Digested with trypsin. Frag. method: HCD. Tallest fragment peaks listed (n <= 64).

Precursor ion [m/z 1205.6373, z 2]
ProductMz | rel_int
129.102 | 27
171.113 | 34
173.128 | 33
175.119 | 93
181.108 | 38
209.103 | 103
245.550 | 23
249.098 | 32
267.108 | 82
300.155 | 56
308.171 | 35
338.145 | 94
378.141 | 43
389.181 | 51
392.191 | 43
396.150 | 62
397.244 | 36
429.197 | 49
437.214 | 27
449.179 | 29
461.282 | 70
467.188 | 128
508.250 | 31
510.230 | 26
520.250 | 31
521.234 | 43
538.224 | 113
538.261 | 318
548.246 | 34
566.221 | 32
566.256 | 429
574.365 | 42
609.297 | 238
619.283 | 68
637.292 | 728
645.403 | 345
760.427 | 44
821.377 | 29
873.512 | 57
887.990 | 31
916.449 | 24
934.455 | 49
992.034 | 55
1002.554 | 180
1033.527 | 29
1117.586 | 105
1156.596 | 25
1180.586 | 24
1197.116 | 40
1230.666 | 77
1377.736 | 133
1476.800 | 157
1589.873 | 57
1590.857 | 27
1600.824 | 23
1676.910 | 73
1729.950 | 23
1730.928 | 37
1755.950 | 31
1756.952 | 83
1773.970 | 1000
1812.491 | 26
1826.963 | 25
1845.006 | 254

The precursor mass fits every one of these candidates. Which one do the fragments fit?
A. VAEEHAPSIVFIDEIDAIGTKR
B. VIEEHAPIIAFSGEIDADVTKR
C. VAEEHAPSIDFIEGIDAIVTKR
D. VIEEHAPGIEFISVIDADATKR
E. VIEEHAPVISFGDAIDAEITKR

Choose A, VAEEHAPSIVFIDEIDAIGTKR.

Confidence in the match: very high
Labelled peaks: 171.113: b2 | 175.119: y1 | 181.108: int. HA-CO | 209.103: int. HA | 249.098: int. EH-H2O | 267.108: int. EH | 300.155: b3 | 338.145: int. EHA | 378.141: int. EEH-H2O | 396.150: int. EEH | 397.244: int. PSIV | 429.197: b4 | 461.282: y4 | 467.188: int. AEEH | 538.261: a5 | 548.246: b5-H2O | 566.256: b5 | 574.365: y5 | 609.297: a6 | 619.283: b6-H2O | 637.292: b6 | 645.403: y6 | 760.427: y7 | 821.377: b8 | 873.512: y8 | 916.449: b9-H2O | 934.455: b9 | 1002.554: y9 | 1033.527: b10 | 1117.586: y10 | 1180.586: b11 | 1197.116: precursor-NH3++ | 1230.666: y11 | 1377.736: y12 | 1476.800: y13 | 1589.873: y14 | 1676.910: y15 | 1755.950: y16-H2O | 1756.952: y16-NH3 | 1773.970: y16 | 1845.006: y17